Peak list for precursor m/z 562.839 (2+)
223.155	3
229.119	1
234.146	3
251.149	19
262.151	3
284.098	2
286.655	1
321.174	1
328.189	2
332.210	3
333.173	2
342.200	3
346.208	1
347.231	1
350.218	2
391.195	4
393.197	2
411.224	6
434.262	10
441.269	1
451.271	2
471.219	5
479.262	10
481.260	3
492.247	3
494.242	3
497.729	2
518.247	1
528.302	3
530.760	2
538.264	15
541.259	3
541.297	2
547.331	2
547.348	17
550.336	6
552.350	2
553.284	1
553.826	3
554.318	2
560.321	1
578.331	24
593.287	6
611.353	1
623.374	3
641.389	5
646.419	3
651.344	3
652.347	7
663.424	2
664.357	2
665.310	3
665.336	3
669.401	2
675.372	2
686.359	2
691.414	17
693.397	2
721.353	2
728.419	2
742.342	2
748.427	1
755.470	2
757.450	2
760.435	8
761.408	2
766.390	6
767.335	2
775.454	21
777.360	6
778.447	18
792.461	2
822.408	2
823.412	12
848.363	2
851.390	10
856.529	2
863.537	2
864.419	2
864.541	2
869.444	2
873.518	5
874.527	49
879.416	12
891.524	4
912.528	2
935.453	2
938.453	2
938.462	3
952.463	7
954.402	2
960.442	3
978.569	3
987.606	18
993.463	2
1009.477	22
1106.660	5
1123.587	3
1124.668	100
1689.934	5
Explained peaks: 234.146 = y2, 347.231 = y3, 434.262 = y4, 547.348 = y5, 646.419 = y6, 775.454 = y7, 874.527 = y8, 987.606 = y9, 251.149 = b2, 350.218 = b3, 479.262 = b4, 578.331 = b5, 691.414 = b6, 346.208 = b6^2, 778.447 = b7, 891.524 = b8, 978.569 = b9, 757.450 = y7-18, 856.529 = y8-18, 332.210 = b3-18, 560.321 = b5-18, 760.435 = b7-18, 873.518 = b8-18, 223.155 = a2, 550.336 = a5, 663.424 = a6, 863.537 = a8, 553.826 = parent-18^2, 554.318 = parent-17^2, 1124.668 = parent, 229.119 = int. VE, 328.189 = int. VEV, 342.200 = int. LVE, 441.269 = int. LVEV
Suggested sequence: HLVEVLSISK (prob. 0.99)
Calculated monoisotopic mass: 1123.6601 Da
Share of listed intensity explained: 61%
Bond coverage: 9 of 9
Measured neutral mass: 1123.663 Da
Stretches of unproven order: none

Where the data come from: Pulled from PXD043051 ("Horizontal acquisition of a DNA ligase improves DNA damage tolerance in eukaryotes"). Source species: Adineta vaga. Peptides were generated by digestion with trypsin. Acquired on timsTOF Pro.